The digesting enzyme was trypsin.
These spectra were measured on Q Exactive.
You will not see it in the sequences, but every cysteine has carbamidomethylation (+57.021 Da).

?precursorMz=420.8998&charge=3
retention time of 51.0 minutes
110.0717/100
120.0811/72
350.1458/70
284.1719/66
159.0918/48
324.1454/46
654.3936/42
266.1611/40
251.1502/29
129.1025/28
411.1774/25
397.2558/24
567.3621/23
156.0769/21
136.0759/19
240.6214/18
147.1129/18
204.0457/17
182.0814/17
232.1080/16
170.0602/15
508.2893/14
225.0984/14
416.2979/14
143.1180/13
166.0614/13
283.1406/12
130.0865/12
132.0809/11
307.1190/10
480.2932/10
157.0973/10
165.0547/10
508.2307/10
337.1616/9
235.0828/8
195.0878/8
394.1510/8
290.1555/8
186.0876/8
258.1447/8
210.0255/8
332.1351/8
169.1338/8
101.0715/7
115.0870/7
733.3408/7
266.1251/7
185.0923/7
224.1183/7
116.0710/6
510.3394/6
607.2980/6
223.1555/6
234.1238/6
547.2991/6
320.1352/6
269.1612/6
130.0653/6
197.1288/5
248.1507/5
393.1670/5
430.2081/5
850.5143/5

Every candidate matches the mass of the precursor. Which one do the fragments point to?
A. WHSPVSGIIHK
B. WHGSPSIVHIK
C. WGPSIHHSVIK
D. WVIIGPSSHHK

A (WHSPVSGIIHK). How many b and y ions does each candidate match? 11 for A, 3 for B, 1 for C and 2 for D.

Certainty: 99%
Fragment assignments: 147.1129 y1+; 284.1719 y2+; 397.2558 y3+; 510.3394 y4+; 567.3621 y5+; 654.3936 y6+; 850.5143 y8+; 324.1454 b2+; 411.1774 b3+; 508.2307 b4+; 607.2980 b5+; 129.1025 y1-H2O+; 130.0865 y1-NH3+; 266.1611 y2-H2O+; 393.1670 b3-H2O+; 733.3408 b7-H2O+; 258.1447 int(SGI); 110.0717 imm(H); 159.0918 imm(W)